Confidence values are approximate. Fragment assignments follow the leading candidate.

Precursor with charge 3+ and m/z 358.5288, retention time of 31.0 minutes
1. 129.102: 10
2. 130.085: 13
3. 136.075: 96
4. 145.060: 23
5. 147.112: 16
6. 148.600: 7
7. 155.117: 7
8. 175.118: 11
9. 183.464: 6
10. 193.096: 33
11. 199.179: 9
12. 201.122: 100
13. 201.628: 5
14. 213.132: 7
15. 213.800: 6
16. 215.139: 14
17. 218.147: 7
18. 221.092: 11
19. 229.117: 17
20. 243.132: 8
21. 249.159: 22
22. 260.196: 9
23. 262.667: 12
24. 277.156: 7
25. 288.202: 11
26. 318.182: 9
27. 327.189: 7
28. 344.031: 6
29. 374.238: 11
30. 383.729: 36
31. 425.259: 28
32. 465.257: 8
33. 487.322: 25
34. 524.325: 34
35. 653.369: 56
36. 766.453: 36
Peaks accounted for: 136.075 is imm. Y, 145.060 is b2, 175.118 is y1, 193.096 is int GY-CO, 201.122 is int EV-CO, 213.132 is y3²⁺, 215.139 is int LE-CO, 221.092 is int GY, 229.117 is int EV, 243.132 is int LE, 262.667 is y4²⁺, 288.202 is y2, 318.182 is y5-H2O²⁺, 327.189 is y5²⁺, 383.729 is y6²⁺, 425.259 is y3, 465.257 is y7²⁺, 524.325 is y4, 653.369 is y5, 766.453 is y6
Peptide: SGYLEVHLR
Confidence: high, 99%
Chemical formula: C48H76N14O14
Calculated mass: 1072.5665 Da
Precursor mass error: -1.8 ppm
Matched intensity: 77%
Backbone bonds with an ion: 7 of 8
From protein: Delta-like protein (dsl-6, O45602)
Protein's organism: Caenorhabditis elegans
Measured neutral mass: 1072.565 Da

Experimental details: Species: Caenorhabditis elegans. The sample: material: embryos; treatment: heat stress (26 °C); extract: GFP-Trap immunoprecipitation. Proteins were subjected to digestion with trypsin. The instrument in this experiment was Orbitrap Exploris 480; ions were fragmented by HCD.